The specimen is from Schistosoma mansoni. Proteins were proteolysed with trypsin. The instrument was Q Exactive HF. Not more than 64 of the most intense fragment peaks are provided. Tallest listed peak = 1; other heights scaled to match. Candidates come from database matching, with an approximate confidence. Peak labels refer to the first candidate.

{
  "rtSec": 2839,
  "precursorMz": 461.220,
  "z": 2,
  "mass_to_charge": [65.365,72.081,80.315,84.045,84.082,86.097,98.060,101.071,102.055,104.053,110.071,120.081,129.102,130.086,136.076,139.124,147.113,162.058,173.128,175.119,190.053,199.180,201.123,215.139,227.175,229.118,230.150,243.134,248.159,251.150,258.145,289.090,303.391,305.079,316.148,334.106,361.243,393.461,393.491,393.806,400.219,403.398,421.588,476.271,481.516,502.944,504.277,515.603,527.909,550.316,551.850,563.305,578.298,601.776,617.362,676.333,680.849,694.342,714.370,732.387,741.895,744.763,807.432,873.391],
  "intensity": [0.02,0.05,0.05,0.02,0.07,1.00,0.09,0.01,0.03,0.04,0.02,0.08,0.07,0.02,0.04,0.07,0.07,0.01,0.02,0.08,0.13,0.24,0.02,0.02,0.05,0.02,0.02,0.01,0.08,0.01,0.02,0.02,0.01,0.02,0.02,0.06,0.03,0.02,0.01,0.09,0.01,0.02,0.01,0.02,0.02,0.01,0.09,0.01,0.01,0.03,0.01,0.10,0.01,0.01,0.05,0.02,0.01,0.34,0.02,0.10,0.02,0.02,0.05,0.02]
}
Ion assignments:
- 175.12: y1
- 504.28: y4
- 617.36: y5
- 732.39: y6
- 190.05: b1
- 305.08: b2
- 400.22: y3-NH3
- 714.37: y6-H2O
- 162.06: a1
- 173.13: internal LS-CO
- 201.12: internal LS
- 215.14: internal LE-CO
- 229.12: internal DL
- 243.13: internal LE
- 316.15: internal DLS
- 84.05: imm E-H2O
- 86.10: imm L/I
- 102.06: imm E
- 104.05: imm M
Best candidate: (ac)-M(ox)DLSLER
Match confidence: 99%
Lower-ranked matches: none close
Elemental formula: C37H64N10O15S | Monoisotopic mass: 920.4273 Da | Cleavages seen: 4 of 6
Likely co-fragmented peptide: LLMSDLTK/2 at m/z 460.76, with y1 147.11, b2 227.18, y2 248.16, y3 361.24, y4 476.27, y5 563.31, y6 694.34, y7 807.43